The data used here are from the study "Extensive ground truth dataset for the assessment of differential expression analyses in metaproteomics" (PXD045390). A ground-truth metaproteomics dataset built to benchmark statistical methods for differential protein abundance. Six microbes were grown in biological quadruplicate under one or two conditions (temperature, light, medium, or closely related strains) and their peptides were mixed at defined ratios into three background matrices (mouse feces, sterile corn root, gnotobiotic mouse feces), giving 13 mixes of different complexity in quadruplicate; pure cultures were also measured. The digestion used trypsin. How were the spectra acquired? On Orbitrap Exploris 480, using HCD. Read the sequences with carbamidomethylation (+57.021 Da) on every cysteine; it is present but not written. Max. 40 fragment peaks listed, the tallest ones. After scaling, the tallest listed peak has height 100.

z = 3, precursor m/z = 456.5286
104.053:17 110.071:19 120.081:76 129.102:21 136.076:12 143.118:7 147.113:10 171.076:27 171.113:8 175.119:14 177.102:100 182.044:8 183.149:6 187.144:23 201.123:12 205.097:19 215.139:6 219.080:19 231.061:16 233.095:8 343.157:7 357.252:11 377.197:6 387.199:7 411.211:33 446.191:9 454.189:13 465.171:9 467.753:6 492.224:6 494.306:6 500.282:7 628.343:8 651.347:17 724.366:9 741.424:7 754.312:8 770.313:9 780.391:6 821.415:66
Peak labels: y1 +R = 175.12; y3 +MA = 377.20; y4 +D = 492.22; y6 +DF = 754.31; y7(2+) +H = 446.19; Imm-M = 104.05; Imm-H = 110.07; Imm-F = 120.08
Peptide candidates:
1. DM(ox)TIHDFDMAR (0.95)
Modifications: oxidation on M2; Monoisotopic mass: 1366.5646 Da; Matched intensity: 23%; Neutral mass: 1366.564 Da; Order not shown by the fragments: D1-I4, D6-F7, M9-A10
Probably mixed in: GFDDLPDDHPLK/3 at m/z 456.89, with y1 = 147.11; b2 = 205.10; y3 = 357.25; y4 = 494.31; y6 = 724.37; y7 = 821.42